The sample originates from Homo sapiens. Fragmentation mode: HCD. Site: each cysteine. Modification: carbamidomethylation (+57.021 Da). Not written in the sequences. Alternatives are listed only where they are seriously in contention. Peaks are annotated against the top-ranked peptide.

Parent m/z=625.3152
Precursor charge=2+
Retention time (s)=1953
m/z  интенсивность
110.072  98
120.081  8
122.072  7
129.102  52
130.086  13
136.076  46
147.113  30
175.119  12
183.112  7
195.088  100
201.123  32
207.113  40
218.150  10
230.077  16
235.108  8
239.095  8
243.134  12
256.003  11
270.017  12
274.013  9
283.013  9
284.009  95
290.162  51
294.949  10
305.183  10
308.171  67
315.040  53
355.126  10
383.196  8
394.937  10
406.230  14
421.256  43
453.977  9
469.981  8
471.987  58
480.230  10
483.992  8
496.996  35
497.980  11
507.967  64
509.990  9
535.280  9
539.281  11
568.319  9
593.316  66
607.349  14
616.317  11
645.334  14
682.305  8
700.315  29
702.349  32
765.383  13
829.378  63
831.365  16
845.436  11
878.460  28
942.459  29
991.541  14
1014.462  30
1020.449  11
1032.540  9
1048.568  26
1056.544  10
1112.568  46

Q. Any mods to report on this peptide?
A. Yes, modified as follows: oxidation on M6.

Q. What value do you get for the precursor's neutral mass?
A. 1248.616 Da, from (m/z − 1.00728) × 2.

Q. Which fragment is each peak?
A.
147.11 → y1 +K
218.15 → y2 +A
305.18 → y3 +S
406.23 → y4 +T
535.28 → y5 +E
682.31 → y6 +M(ox)
829.38 → y7 +F
942.46 → y8 +I
1112.57 → y10 +GL
195.09 → b2 +HG
308.17 → b3 +L
421.26 → b4 +I
568.32 → b5 +F
129.10 → y1-18
130.09 → y1-17
201.12 → y2-17
765.38 → y7-64
878.46 → y8-64
991.54 → y9-64
1048.57 → y10-64
290.16 → b3-18
1014.46 → b9-18
593.32 → p-64^2
616.32 → p-18^2
110.07 → imm H
120.08 → imm F

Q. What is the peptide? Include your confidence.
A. HGLIFM(ox)ETSAK
Probability: 0.99
Could also be: none close

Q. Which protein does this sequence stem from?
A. Ras-related protein Rab-2A (RAB2A, P61019), residues 141 to 151 (other genes whose proteins hold it: 1).

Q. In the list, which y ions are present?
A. y1, y2, y3, y4, y5, y6, y7, y8 and y10.

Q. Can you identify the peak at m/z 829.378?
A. m/z 829.378 is identified as y7, representing the last 7 residues (FMETSAK), charge 1+.